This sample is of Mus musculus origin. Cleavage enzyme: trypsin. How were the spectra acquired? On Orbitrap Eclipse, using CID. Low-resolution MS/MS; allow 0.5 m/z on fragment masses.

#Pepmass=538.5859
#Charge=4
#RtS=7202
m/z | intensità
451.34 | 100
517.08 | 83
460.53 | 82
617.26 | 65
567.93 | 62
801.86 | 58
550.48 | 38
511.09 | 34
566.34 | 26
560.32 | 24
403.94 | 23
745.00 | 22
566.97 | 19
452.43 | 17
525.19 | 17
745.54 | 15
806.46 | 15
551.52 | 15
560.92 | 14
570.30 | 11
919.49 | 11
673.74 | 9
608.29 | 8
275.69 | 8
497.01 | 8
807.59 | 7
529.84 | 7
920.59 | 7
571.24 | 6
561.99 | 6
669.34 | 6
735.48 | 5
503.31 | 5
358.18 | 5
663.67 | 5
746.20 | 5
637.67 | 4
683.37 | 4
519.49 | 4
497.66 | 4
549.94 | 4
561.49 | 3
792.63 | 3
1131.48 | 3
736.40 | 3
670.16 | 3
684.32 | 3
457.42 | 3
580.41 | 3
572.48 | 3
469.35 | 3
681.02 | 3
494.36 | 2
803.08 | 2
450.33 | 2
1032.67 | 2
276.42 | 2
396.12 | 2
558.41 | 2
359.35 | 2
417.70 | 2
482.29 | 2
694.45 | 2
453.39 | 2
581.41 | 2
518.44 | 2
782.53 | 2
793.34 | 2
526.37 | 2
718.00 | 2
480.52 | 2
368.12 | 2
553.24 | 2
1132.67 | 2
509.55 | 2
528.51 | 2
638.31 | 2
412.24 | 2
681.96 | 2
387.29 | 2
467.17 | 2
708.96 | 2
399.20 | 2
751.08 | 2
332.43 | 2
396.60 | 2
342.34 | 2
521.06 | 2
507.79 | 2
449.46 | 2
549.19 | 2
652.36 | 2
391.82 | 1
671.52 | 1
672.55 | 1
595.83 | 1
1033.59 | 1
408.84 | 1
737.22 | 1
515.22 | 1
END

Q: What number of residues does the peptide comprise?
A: Its length is 14 residues.

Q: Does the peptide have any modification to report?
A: Yes, as follows: a TMTpro tag on the N-terminus and a TMTpro tag on K14.

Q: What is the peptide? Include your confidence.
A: (tmtpro)-ITSEALLVTQQLVK(tmtpro)
Confidence: 0.99
Competing matches: none

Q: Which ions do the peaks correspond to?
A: 451.34 [y1], 550.48 [y2], 663.67 [y3], 511.09 [y6(2+)], 560.32 [y7(2+)], 673.74 [y9(2+)], 519.49 [b2], 735.48 [b4], 806.46 [b5], 403.94 [b5(2+)], 1032.67 [b7], 517.08 [b7(2+)], 566.34 [b8(2+)], 681.02 [b10(2+)], 745.00 [b11(2+)], 801.86 [b12(2+)], 460.53 [y5(2+) or b6(2+)], 617.26 [y8(2+) or b9(2+)], 919.49 [b6 or y5], 452.43 [y1+i], 551.52 [y2+i], 736.40 [b4+i], 807.59 [b5+i], 1033.59 [b7+i]

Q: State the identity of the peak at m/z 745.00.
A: The peak at m/z 745.00 belongs to b11(2+), i.e. the first 11 residues (ITSEALLVTQQ), charge 2+.

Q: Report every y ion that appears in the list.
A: y1, y2, y3, y6, y7 and y9.